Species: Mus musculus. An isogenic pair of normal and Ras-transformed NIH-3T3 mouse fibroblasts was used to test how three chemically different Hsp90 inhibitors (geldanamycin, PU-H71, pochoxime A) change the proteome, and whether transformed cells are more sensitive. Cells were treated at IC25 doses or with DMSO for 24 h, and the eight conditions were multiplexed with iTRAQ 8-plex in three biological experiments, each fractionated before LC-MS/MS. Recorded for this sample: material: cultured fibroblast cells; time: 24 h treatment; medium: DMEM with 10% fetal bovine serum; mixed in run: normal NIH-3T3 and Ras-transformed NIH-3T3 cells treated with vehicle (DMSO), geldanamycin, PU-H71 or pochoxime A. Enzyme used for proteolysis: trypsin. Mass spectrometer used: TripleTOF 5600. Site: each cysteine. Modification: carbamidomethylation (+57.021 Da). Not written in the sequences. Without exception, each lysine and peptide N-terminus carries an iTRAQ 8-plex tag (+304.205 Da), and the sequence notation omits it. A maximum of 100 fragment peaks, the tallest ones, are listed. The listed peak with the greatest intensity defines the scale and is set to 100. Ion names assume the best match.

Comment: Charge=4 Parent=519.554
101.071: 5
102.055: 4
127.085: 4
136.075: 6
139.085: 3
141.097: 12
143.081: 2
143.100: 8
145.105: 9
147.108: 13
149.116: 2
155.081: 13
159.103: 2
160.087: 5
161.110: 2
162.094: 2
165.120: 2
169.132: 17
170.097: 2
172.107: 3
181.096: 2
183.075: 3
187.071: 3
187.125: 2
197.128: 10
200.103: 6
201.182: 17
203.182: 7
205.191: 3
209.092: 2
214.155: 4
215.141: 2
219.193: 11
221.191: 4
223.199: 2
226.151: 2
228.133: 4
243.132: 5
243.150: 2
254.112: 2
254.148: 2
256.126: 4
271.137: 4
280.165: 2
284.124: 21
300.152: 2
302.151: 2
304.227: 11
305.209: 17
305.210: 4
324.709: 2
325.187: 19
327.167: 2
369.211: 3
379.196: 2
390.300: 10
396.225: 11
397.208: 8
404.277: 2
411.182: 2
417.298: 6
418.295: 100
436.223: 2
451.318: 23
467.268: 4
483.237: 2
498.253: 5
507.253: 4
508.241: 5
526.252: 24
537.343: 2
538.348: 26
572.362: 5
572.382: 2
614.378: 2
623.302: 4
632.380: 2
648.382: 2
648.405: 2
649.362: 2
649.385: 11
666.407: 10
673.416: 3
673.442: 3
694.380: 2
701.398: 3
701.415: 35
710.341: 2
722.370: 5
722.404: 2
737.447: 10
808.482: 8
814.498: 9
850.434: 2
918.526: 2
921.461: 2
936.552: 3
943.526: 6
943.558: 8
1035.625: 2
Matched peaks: 451.318: y1 +K, 538.348: y2 +S, 666.407: y3 +Q, 737.447: y4 +A, 808.482: y5 +A, 936.552: y6 +Q, 1035.625: y7 +V, 418.295: b1 +L, 572.362: b3 +PG, 701.415: b4 +E, 814.498: b5 +L, 943.526: b6 +E, 648.405: y3-18, 649.385: y3-17, 324.709: y3-18^2+, 396.225: y5-17^2+, 918.526: y6-18, 390.300: a1, 673.416: a4, 127.085: int. PG-28, 143.081: int. AA, 155.081: int. PG, 169.132: int. PV-28, 172.107: int. QA-28, 187.071: int. GE, 197.128: int. PV, 200.103: int. QA, 215.141: int. EL-28, 228.133: int. VQ, 243.132: int. EL, 284.124: int. PGE, 300.152: int. GEL, 325.187: int. PVQ, 397.208: int. PGEL, 526.252: int. PGELE, 623.302: int. PGELEP, 101.071: Imm-Q, 102.055: Imm-E, 305.210: tag ion
Rank 1: LPGELEPVQAAQSK
Probability correct: 99%
Alternative assignments: none in contention
Elemental formula: C78[13C]14H155N23[15N]2O28
Theoretical neutral mass: 2074.1884 Da
Share of listed intensity explained: 64%
Bonds covered: 12 of 13
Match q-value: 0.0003
Protein: Eukaryotic translation initiation factor 3 subunit G (Eif3g, Q9Z1D1)
Position in protein: 196-209
Taxon: Mus musculus
Neutral mass: 2074.187 Da
Stretches of unproven order: P2-G3